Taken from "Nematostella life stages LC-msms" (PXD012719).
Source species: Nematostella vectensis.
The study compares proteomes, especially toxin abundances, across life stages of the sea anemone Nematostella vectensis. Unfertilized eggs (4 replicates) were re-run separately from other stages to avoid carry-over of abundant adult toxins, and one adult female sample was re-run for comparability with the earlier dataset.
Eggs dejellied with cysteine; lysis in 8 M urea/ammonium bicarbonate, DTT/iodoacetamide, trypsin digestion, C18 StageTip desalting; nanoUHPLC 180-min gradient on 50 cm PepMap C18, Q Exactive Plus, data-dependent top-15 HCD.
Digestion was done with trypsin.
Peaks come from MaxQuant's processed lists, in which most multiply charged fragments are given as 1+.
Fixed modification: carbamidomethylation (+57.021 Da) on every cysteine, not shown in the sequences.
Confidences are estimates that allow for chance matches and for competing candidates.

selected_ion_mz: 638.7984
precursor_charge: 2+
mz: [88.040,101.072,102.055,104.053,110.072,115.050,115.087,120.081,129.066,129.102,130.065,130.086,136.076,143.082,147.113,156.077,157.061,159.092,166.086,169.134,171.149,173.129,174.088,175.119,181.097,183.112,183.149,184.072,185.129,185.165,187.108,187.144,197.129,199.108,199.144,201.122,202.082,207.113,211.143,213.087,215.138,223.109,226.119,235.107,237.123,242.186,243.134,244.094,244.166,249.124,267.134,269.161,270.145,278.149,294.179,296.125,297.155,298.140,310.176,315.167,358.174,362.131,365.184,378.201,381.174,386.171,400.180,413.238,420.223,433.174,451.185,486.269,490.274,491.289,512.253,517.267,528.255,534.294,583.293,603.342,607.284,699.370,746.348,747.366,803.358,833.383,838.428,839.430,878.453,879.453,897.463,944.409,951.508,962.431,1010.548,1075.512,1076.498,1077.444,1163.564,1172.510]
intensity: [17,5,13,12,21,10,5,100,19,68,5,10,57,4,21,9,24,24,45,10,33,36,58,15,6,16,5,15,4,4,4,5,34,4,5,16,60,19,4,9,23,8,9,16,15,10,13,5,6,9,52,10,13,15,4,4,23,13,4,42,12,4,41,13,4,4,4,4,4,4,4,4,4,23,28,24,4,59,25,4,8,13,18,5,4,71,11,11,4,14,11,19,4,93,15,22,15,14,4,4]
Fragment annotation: 147.113 y1, 278.149 y2, 365.184 y3, 512.253 y4, 583.293 y5, 746.348 y6, 833.383 y7, 962.431 y8, 1075.512 y9, 202.082 b2, 315.167 b3, 129.102 y1-H2O, 130.086 y1-NH3, 944.409 y8-H2O, 184.072 b2-H2O, 297.155 b3-H2O, 298.140 b3-NH3, 174.088 a2, 173.129 SL-CO internal, 183.112 SL-H2O internal, 201.122 SL internal, 207.113 YA-CO internal, 215.138 LE-CO internal, 235.107 YA internal, 243.134 LE internal, 451.185 ESYA internal, 102.055 E immonium, 104.053 M immonium, 120.081 F immonium, 136.076 Y immonium
ID: NSLESYAFSMK - 99%
Mods: none | Molecular formula: C56H85N13O19S | Calculated monoisotopic mass: 1275.5805 Da | Intensity explained: 55% | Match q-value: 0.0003 | Protein match: Heat shock protein 70 (NEMVEDRAFT_v1g195315, A7T144) | Location: 541-551 | Order not shown by the fragments: N1-S2